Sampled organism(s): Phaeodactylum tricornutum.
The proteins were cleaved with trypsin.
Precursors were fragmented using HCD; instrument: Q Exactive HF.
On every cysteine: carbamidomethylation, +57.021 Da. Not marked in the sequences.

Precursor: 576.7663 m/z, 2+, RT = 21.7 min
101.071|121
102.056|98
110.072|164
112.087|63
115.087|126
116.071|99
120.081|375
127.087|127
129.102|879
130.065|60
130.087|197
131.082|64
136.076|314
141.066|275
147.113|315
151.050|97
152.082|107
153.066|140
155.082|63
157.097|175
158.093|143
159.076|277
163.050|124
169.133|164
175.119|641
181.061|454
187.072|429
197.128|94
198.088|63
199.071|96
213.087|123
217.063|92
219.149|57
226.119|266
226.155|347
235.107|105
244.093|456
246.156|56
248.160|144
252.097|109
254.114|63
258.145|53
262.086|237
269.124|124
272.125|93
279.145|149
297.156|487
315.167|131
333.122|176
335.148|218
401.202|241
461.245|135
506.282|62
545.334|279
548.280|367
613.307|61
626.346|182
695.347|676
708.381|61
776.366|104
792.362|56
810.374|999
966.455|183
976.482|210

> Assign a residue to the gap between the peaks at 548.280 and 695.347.
Gap: 147.067 | Match: phenylalanine (F) | Residue mass: 147.068

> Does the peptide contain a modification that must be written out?
No, none to report.

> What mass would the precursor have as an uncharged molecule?
Take the m/z, subtract 1.00728, multiply what remains by 2, and you get 1151.518 Da.

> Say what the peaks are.
112.09 is immonium R-NH3, 120.08 is immonium F, 158.09 is y1-NH3, 159.08 is a2, 175.12 is y1, 187.07 is b2, 244.09 is b3, 246.16 is y2, 272.13 is DGV internal, 461.25 is y4, 548.28 is y5, 695.35 is y6, 792.36 is y7-H2O, 810.37 is y7, 966.46 is y9

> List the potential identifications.
ADGVDFSNTAR
Estimated confidence: 99%

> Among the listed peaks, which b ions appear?
b2 and b3.

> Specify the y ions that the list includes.
y1, y2, y4, y5, y6, y7 and y9.

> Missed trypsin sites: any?
Zero missed sites.